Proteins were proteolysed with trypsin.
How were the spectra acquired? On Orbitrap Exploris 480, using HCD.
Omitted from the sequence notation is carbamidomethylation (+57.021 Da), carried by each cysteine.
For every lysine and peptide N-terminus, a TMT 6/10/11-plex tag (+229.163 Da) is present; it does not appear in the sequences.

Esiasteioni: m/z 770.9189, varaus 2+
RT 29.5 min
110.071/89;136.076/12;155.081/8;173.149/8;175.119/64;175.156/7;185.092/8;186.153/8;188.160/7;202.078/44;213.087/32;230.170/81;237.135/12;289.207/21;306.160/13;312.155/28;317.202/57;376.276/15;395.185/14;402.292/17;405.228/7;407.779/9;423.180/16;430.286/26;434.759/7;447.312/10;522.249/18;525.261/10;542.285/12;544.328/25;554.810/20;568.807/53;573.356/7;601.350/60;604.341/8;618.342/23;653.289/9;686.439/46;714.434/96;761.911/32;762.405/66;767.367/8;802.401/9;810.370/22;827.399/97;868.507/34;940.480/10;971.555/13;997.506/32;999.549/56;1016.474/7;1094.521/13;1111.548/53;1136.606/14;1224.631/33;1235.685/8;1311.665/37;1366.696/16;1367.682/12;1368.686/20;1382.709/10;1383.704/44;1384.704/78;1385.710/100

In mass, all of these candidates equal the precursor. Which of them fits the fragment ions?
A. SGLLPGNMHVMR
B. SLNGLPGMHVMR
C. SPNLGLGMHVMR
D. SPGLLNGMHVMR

(B)
Number of matched b and y ions: 13 for A, 20 for B, 13 for C and 13 for D.

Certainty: high, 99%
Matched peaks:
110.071: H immonium
155.081: PG internal
175.119: y1
230.170: cleaved tag
237.135: HV internal
289.207: a1
306.160: y2
317.202: b1
402.292: a2
405.228: y3
423.180: PGMH internal
430.286: b2
522.249: PGMHV internal
525.261: y4-NH3
542.285: y4
544.328: b3
568.807: b9 2+
573.356: a4
601.350: b4
618.342: b10 2+
653.289: PGMHVM internal
686.439: a5
714.434: b5
761.911: prec-H2O 2+
762.405: prec-NH3 2+
810.370: y7-NH3
827.399: y7
868.507: b7
940.480: y8
971.555: a8
997.506: y9
999.549: b8
1094.521: y10-NH3
1111.548: y10
1136.606: b9
1224.631: y11
1235.685: b10